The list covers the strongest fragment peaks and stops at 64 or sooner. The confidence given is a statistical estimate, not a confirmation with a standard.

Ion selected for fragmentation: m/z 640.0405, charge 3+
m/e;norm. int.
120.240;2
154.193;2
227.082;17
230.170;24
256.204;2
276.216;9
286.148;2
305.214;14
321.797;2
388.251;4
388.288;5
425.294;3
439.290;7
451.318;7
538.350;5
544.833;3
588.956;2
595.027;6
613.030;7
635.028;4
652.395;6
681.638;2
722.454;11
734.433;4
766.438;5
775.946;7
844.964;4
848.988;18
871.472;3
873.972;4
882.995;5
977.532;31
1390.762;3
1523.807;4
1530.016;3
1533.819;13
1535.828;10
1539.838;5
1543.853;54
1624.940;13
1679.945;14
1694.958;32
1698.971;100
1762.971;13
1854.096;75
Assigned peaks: 451.318 (y1), 538.350 (y2), 652.395 (y4), 766.438 (y5), 977.532 (y7), 305.214 (intact tag)
Likeliest peptide: [TMTpro]-M[Oxidation]GK[TMTpro]PNNGGSK[TMTpro]
Conf.: highly likely, 90%
Modifications: a TMTpro tag on the N-terminus, oxidation on M1, a TMTpro tag on K3 and a TMTpro tag on K10; Chemical formula: C63[13C]21H143N17[15N]6O24S; Monoisotopic mass: 1917.0924 Da; Error: +3.8 ppm; Intensity explained: 12%; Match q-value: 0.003; Neutral mass: 1917.100 Da; Order taken from the database: M1-K3, P4-N5

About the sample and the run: Peptides were generated by digestion with trypsin. The mass spectrometer was Orbitrap Exploris 480. Note that fragments of known charge are reported as if singly charged.